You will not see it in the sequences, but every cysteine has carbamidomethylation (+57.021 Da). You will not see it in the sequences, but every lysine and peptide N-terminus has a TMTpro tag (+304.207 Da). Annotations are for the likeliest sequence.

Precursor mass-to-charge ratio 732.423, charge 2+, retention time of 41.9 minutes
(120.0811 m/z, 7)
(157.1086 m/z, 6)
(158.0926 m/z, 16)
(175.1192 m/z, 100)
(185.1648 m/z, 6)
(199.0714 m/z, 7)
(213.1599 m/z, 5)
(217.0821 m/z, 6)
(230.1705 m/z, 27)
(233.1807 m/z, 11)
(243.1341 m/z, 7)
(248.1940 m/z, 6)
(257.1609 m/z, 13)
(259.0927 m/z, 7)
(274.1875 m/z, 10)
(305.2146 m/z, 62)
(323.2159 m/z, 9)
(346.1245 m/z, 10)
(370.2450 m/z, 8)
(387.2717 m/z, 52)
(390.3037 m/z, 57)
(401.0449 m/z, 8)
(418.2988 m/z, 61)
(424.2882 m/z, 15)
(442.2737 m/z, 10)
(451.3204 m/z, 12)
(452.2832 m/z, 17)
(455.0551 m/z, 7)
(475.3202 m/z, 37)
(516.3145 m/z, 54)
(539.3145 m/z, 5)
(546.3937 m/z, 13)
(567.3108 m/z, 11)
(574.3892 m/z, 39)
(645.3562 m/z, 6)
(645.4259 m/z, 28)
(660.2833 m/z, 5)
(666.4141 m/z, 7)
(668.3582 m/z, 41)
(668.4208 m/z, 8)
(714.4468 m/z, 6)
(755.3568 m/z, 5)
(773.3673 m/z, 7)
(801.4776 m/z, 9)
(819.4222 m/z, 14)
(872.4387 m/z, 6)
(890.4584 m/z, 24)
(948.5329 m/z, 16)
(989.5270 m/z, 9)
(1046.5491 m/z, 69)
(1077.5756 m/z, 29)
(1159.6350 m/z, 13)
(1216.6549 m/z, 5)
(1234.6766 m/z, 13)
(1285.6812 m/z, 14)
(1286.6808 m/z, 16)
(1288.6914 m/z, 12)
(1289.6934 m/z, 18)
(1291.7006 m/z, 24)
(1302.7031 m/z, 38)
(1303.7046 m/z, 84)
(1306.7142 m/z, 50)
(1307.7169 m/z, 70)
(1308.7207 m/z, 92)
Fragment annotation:
  175.12 y1
  1046.55 y10
  305.21 cleaved tag
  418.30 b1
  390.30 a1
  516.31 y4
  387.27 y3
  574.39 b3
  475.32 b2
  1077.58 b8
  645.43 b4
  890.46 y8
  948.53 b7
  158.09 y1-NH3
  819.42 y7
  546.39 a3
  257.16 y2-NH3
  346.12 SEE internal
  274.19 y2
  801.48 b6-H2O
  989.53 y9
  370.25 y3-NH3
  259.09 EE internal
  199.07 SE-H2O internal
  243.13 EL internal
  157.11 y1-H2O
  714.45 b5-H2O
  217.08 SE internal
  185.16 LV-CO internal
  645.36 y5
  213.16 LV internal
Ranked matches:
- IGVASSEELVR | 0.99
Chemical formula: C57[13C]7H111N15[15N]2O21; Calculated mass: 1462.8316 Da; Share of listed intensity explained: 54%; Bonds covered: 9 of 10; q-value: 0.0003; Protein's organism: Rattus norvegicus; Observed mass: 1462.831 Da; Order taken from the database: none

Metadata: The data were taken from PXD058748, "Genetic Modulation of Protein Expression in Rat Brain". The sample comes from Rattus norvegicus. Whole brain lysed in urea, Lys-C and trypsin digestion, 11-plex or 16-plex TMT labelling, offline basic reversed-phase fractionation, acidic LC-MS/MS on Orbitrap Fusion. Conditions of this sample: material: whole brain. The digest was prepared with trypsin. Instrument: Orbitrap Fusion (fragmentation by HCD).